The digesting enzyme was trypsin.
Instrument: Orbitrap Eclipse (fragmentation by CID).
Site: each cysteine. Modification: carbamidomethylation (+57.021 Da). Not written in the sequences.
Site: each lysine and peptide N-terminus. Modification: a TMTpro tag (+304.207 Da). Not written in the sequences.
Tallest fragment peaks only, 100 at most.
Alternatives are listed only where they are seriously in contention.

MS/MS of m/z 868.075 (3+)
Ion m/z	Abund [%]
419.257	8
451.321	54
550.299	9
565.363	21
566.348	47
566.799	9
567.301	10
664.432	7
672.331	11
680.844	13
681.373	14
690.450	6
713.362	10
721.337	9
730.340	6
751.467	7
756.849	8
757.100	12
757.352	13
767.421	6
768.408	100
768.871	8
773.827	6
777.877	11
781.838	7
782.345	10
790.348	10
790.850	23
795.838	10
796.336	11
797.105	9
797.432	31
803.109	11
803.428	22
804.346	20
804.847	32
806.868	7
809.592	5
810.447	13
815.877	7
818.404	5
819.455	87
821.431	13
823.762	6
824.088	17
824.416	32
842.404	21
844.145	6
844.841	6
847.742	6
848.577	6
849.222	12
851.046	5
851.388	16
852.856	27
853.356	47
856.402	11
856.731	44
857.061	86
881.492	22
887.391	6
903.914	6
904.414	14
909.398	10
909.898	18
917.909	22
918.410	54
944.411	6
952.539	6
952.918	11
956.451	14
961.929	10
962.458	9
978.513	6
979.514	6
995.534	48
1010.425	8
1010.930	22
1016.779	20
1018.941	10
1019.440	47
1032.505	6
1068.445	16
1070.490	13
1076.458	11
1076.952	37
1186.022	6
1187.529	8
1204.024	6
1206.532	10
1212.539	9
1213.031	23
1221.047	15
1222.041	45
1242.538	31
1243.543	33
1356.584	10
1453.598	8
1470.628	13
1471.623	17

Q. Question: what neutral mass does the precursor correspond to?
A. 2601.203 Da; that is (m/z − 1.00728) times 3.

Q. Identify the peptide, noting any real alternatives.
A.
1. NMYENNGDNNHNISDDK (99%)

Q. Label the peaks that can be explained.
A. b1 (419.257) | y1 (451.321) | b2 (550.299) | y2 (566.348) | y7^2+ (566.799) | y7^2+ iso1 (567.301) | y9-NH3^2+ (672.331) | y9^2+ (680.844) | y3 (681.373) | b3 (713.362) | y4 (768.408) | b11-NH3^2+ (795.838) | b11-NH3^2+ iso1 (796.336) | b11^2+ (804.346) | b11^2+ iso1 (804.847) | b4 (842.404) | b12-NH3^2+ (852.856) | b12-NH3^2+ iso1 (853.356) | y5 (881.492) | b13-NH3^2+ (909.398) | b13-NH3^2+ iso1 (909.898) | b13^2+ (917.909) | b14-NH3^2+ (952.918) | b5 (956.451) | y6-NH3 (978.513) | y6-NH3 iso1 (979.514) | y6 (995.534) | b15-NH3^2+ (1010.425) | b15^2+ (1018.941) | b6 (1070.490) | b16^2+ (1076.458) | b8 (1242.538) | b8 iso1 (1243.543) | b9 (1356.584) | b10-NH3 (1453.598) | b10 (1470.628) | b10 iso1 (1471.623)